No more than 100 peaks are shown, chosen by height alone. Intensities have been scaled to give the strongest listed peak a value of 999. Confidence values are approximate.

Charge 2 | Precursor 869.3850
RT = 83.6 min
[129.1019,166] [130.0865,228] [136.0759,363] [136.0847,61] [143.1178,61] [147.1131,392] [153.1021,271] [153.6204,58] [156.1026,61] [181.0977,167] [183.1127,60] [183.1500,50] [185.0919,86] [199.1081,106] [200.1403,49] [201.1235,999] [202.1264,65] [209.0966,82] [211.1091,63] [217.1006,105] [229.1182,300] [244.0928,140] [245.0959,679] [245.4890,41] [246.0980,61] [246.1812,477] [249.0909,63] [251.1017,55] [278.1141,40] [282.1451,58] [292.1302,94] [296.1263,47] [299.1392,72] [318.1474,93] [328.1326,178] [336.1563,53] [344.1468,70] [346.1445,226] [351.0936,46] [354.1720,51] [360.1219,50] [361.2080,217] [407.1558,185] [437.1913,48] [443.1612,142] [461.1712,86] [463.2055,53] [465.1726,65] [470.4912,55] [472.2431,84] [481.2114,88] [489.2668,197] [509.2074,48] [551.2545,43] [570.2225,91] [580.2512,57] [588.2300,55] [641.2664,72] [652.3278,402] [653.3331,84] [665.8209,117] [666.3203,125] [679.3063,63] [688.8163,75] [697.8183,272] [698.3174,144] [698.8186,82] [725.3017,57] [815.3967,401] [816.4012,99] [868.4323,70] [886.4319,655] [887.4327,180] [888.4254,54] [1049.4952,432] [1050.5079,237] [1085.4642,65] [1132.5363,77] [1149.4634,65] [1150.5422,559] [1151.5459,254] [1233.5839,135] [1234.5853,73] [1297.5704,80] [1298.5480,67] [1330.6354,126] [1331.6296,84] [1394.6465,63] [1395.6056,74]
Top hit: DIDPM[Oxidation]TYAYYQDVK
Match probability: 0.99
Alternative assignments: n/a
Monoisotopic mass: 1736.7604 Da; Share of listed intensity explained: 79%; Bonds covered: 12 of 13; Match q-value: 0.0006; Observed mass: 1736.755 Da; Order taken from the database: D1-I2
Annotated peaks: y1-H2O (129.1019), y1-NH3 (130.0865), imm. Y (136.0759), y1 (147.1131), a2 (201.1235), a2 iso1 (202.1264), b2-H2O (211.1091), int PM[Oxidation]-CO (217.1006), b2 (229.1182), int QD (244.0928), int PM[Oxidation] (245.0959), int PM[Oxidation] iso1 (246.0980), y2 (246.1812), int M[Oxidation]T (249.0909), int YQ (292.1302), int TYA-H2O (318.1474), int PM[Oxidation]T-H2O (328.1326), int TYA (336.1563), b3 (344.1468), int PM[Oxidation]T (346.1445), int DPM[Oxidation] (360.1219), y3 (361.2080), int YQD (407.1558), int DPM[Oxidation]T (461.1712), y4-NH3 (472.2431), y4 (489.2668), int PM[Oxidation]TY (509.2074), b5-H2O (570.2225), b5 (588.2300), y5 (652.3278), y5 iso1 (653.3331), y11-CH4SO(2+) (665.8209), y11-CH4SO(2+) iso1 (666.3203), y11-H2O(2+) (688.8163), y11(2+) (697.8183), y11(2+) iso1 (698.3174), y11(2+) iso2 (698.8186), y6 (815.3967), y6 iso1 (816.4012), y7 (886.4319), y7 iso1 (887.4327), y8 (1049.4952), y8 iso1 (1050.5079), y9-H2O (1132.5363), y9 (1150.5422), y9 iso1 (1151.5459), y10-CH4SO (1233.5839), y10-CH4SO iso1 (1234.5853), y10 (1297.5704), y11-CH4SO (1330.6354), y11-CH4SO iso1 (1331.6296)

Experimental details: The sample: organism: Clostridium kluyveri-dominated enrichment culture; material: cell pellet; medium: mineral medium. Cleavage enzyme: trypsin. Mass spectrometer Q Exactive, fragmentation HCD.